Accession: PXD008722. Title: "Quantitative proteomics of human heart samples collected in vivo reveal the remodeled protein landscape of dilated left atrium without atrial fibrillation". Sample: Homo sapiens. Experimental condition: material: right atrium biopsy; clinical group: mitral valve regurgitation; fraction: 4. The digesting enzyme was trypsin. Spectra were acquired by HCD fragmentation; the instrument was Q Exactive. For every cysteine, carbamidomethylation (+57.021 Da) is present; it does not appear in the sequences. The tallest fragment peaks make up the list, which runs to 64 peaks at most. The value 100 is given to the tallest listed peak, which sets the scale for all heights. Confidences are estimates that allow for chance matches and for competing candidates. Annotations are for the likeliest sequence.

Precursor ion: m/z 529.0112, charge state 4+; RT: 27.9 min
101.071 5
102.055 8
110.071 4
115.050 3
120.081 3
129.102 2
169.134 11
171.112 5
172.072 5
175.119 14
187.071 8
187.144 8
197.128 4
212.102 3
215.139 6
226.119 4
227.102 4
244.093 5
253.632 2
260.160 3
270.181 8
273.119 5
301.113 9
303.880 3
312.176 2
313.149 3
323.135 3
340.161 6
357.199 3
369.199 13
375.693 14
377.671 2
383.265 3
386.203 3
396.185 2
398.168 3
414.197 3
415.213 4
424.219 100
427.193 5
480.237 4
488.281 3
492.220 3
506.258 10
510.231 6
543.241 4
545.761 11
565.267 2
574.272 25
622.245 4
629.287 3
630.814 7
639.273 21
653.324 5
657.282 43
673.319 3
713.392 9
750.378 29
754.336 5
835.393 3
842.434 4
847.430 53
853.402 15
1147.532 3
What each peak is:
  175.12 y1
  312.18 y2
  369.20 y3
  506.26 y4
  253.63 y4++
  653.32 y5
  750.38 y6
  375.69 y6++
  847.43 y7
  424.22 y7++
  545.76 y10++
  1147.53 y11
  574.27 y11++
  630.81 y12++
  212.10 b2
  340.16 b3
  427.19 b4
  657.28 b6
  754.34 b7
  853.40 b8
  565.27 y11-H2O++
  323.14 b3-NH3
  510.23 b5-H2O
  639.27 b6-H2O
  835.39 b8-H2O
  629.29 a6
  115.05 GG internal
  169.13 PV-CO internal
  171.11 LG internal
  172.07 GGG internal
  187.07 GE internal
  197.13 PV internal
  226.12 PQ internal
  227.10 EP internal
  244.09 GGE internal
  270.18 VLG internal
  301.11 GGGE internal
  313.15 PQS internal
  414.20 PQST internal
  543.24 PQSTE internal
  673.32 PPFHGH internal
  101.07 immonium Q
  102.06 immonium E
  110.07 immonium H
  120.08 immonium F
Proposed peptides: {"NPQSTEPVLGGGEPPFHGHR": "high, 95%"}
Formula: C92H137N29O29 | Calculated monoisotopic mass: 2112.0137 Da | Backbone bonds with an ion: 15 of 19 | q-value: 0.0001 | Source protein: Haloacid dehalogenase-like hydrolase domain-containing 5 (HDHD5, Q9BXW7) | Order not fixed by the main ion series: N1-P2, T5-E6, G11-E13